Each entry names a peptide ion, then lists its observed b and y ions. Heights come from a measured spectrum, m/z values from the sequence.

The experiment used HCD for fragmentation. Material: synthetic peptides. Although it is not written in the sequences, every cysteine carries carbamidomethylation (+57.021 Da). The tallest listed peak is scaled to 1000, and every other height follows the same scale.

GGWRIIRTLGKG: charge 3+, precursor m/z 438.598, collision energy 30
[115.050,20](b2) [204.134,30](y2) [261.156,20](y3) [420.254,90](b7(2+)) [429.282,20](y8(2+)) [457.231,20](b4) [470.777,90](b8(2+)) [475.287,20](y5)
[527.319,190](b9(2+)) [555.830,1000](b10(2+)) [570.315,30](b5) [600.372,20](y10(2+)) [619.878,90](b11(2+)) [628.883,10](y11(2+)) [683.399,10](b6)

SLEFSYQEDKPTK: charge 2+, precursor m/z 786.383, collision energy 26
[147.113,90](y1) [201.123,650](b2) [248.160,50](y2) [330.166,730](b3) [345.213,640](y3) [473.308,460](y4) [477.234,140](b4) [504.753,40](y8(2+))
[548.269,110](y9(2+)) [564.266,120](b5) [588.335,160](y5) [621.804,710](y10(2+)) [686.325,1000](y11(2+)) [717.378,250](y6) [727.330,50](b6) [742.867,120](y12(2+))
[845.436,380](y7) [855.388,60](b7) [984.431,60](b8) [1008.500,500](y8) [1095.532,830](y9) [1099.458,150](b9) [1227.553,80](b10) [1242.600,580](y10)
[1371.643,290](y11) [1425.653,20](b12)

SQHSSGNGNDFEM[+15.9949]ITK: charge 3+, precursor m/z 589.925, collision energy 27
[147.113,300](y1) [216.098,100](b2) [248.160,490](y2) [292.625,10](b6(2+)) [349.646,70](b7(2+)) [353.157,130](b3) [361.245,170](y3) [378.157,90](b8(2+))
[392.699,220](y6(2+)) [435.178,90](b9(2+)) [440.189,110](b4) [450.213,40](y7(2+)) [492.692,340](b10(2+)) [507.234,40](y8(2+)) [508.280,390](y4) [527.221,90](b5)
[566.226,100](b11(2+)) [584.242,500](b6) [630.747,40](b12(2+)) [637.323,1000](y5) [698.285,260](b7) [704.265,40](b13(2+)) [755.307,270](b8) [776.838,30](y14(2+))
[784.391,650](y6) [811.331,20](b15(2+)) [869.350,90](b9) [899.418,580](y7) [984.377,170](b10) [1013.461,80](y8) [1070.482,50](y9)

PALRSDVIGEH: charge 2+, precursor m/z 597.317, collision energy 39
[156.077,1000](y1) [169.097,60](b2) [282.181,20](b3) [285.119,40](y2) [320.674,80](b6(2+)) [342.141,120](y3) [370.208,20](b7(2+)) [438.282,30](b4)
[455.225,30](y4) [554.293,10](y5) [640.341,270](b6) [739.410,120](b7) [852.494,30](b8) [909.515,60](b9) [1038.558,90](b10)